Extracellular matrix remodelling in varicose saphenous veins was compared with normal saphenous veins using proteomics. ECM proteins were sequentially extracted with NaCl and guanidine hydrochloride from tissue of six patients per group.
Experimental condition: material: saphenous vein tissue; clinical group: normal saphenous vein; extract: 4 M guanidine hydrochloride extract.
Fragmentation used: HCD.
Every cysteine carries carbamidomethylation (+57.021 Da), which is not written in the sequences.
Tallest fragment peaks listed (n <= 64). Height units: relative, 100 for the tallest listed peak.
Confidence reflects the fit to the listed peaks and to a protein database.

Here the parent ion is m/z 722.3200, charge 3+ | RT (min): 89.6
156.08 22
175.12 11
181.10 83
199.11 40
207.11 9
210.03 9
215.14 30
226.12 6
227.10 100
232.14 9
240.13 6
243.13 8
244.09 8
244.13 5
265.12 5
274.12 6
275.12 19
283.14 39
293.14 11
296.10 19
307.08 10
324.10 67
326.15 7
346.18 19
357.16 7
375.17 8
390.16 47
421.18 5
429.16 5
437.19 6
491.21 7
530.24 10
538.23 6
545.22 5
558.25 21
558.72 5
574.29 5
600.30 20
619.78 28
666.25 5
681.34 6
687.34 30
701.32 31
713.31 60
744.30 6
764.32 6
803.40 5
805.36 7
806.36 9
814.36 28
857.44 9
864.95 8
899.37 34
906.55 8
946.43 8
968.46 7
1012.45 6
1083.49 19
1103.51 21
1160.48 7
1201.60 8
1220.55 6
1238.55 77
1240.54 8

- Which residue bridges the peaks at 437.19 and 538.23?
  Gap: 101.04 | Match: threonine (T) | Residue mass: 101.05

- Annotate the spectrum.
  {"156.08": "y1 +H", "293.14": "y2 +H", "545.22": "y4 +HN[Deamidated]", "713.31": "y6 +PA", "357.16": "y6^2+", "899.37": "y8 +GE", "1012.45": "y9 +L", "1238.55": "y11 +PE", "619.78": "y11^2+", "701.32": "y12^2+ +Y", "814.36": "y14^2+ +PE", "324.10": "b2 +YC", "437.19": "b3 +L", "538.23": "b4 +T", "764.32": "b6 +PE", "275.12": "y2-H2O", "1220.55": "y11-H2O", "805.36": "y14-H2O^2+", "296.10": "a2", "375.17": "internal-CLT", "390.16": "internal-PEY", "421.18": "internal-PAHN[Deamidated]", "491.21": "internal-TPEY"}

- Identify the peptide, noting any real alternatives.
  1. YCLTPEYPELGEPAHN[Deamidated]HH, 0.99

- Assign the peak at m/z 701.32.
  m/z: 701.32 | Ion: y12^2+ | Description: the last 12 residues (YPELGEPAHNHH), charge 2+

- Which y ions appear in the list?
  y1, y2, y4, y6, y8, y9, y11, y12 and y14.